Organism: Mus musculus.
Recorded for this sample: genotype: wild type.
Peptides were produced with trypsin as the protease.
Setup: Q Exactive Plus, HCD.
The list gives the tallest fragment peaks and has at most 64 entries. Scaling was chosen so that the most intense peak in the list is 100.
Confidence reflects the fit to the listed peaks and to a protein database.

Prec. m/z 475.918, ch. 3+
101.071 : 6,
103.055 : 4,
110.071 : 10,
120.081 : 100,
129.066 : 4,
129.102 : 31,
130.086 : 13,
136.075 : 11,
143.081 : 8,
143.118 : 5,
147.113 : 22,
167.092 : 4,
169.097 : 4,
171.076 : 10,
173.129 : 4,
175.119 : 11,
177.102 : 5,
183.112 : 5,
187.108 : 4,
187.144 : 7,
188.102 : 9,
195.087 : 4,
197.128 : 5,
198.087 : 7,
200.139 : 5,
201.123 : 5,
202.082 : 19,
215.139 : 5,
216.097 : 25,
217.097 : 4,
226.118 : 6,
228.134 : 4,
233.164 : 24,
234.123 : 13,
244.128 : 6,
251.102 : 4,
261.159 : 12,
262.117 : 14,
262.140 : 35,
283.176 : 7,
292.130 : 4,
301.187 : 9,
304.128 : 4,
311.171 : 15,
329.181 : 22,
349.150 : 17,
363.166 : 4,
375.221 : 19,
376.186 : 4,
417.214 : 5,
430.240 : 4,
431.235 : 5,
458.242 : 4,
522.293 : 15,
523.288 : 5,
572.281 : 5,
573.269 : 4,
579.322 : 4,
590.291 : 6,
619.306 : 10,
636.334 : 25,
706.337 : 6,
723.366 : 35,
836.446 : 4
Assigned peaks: Imm-F (120.081), y1-H2O (129.102), y1-NH3 (130.086), y1 (147.113), internal LS-CO (173.129), internal LS-H2O (183.112), internal TL-CO (187.144), a2 (188.102), internal TL-H2O (197.128), b2-H2O (198.087), internal NL-CO (200.139), internal LS (201.123), internal SN (202.082), internal TL (215.139), b2 (216.097), internal NL (228.134), internal LF-CO (233.164), internal FN-CO (234.123), y2-H2O (244.128), internal LF (261.159), internal FN (262.117), y2 (262.140), a3 (301.187), b3-H2O (311.171), b3 (329.181), internal SNF (349.150), y3 (375.221), internal FLD (376.186), b4-H2O (458.242), y4 (522.293), b5-H2O (572.281), b5-NH3 (573.269), b5 (590.291), y5-NH3 (619.306), y5 (636.334), y6-NH3 (706.337), y6 (723.366), y7 (836.446)
Sequence: NTLFNLSNFLDK
Conf.: 0.99
Mods: none
Molecular formula: C65H100N16O20
Theoretical neutral mass: 1424.7300 Da
Matched intensity: 80%
Backbone bonds with an ion: 9 of 11